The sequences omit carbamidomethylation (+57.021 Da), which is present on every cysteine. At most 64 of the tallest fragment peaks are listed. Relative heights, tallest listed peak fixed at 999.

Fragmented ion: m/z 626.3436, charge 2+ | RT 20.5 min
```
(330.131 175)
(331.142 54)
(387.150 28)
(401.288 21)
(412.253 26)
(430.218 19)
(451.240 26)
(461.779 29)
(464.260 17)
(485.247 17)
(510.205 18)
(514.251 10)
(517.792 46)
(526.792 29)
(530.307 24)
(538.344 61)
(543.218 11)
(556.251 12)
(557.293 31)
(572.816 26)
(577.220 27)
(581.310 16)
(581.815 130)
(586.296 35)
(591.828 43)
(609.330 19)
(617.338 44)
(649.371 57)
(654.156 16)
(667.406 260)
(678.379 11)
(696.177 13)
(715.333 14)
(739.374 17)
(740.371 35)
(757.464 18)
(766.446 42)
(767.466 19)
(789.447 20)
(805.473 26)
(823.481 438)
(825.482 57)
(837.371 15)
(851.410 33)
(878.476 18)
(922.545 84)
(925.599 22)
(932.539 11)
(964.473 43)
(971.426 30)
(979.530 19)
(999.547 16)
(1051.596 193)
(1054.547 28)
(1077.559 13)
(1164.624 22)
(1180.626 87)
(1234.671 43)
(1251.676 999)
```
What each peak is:
b3 330.13
y3 401.29
y8(2+) 461.78
y9-NH3(2+) 517.79
y4 538.34
y10-H2O(2+) 581.82
precursor-H2O(2+) 617.34
y5-H2O 649.37
y6 766.45
y7-H2O 805.47
y7 823.48
y8 922.55
b9 964.47
y9 1051.60
b10 1077.56
y10 1180.63
precursor 1251.68
Match: AEEVGVEHLLR (99%)
Elemental formula: C54H90N16O18
Error: +8.6 ppm
Residues the ladder does not order: V6-E7

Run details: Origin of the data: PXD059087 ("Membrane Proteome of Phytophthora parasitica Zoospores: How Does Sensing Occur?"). The sample comes from Phytophthora nicotianae. The sample: material: zoospore flagella membrane fraction; time: zoospore stage; medium: V8 liquid medium, then 2% water agar for 7 days, zoospores released in water; extract: membrane-enriched (Mem-PER), SDS-PAGE gel band in-gel tryptic digest. The protein sample was treated with trypsin for digestion. Analysis was carried out on timsTOF Pro.